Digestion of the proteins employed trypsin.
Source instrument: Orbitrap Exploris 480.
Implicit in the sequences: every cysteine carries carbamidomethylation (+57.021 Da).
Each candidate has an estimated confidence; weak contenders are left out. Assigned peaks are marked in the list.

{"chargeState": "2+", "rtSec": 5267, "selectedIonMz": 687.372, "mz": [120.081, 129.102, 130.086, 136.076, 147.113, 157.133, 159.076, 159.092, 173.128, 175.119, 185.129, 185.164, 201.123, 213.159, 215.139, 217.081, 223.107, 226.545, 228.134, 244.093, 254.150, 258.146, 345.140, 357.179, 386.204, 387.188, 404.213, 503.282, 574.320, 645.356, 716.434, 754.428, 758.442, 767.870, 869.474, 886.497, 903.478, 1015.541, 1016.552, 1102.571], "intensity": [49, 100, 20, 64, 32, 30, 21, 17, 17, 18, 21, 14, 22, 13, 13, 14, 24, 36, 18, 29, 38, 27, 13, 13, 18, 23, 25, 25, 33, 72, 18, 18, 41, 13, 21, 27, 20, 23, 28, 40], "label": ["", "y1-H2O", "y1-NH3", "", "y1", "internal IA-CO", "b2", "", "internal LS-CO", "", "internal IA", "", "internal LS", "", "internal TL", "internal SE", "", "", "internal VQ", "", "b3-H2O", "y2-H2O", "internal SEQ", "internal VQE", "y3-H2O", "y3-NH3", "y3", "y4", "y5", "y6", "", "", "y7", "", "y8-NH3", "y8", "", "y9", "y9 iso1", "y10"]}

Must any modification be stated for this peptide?
No modifications to list.

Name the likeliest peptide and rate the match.
GTLSEQIAAVQEK, probability 90%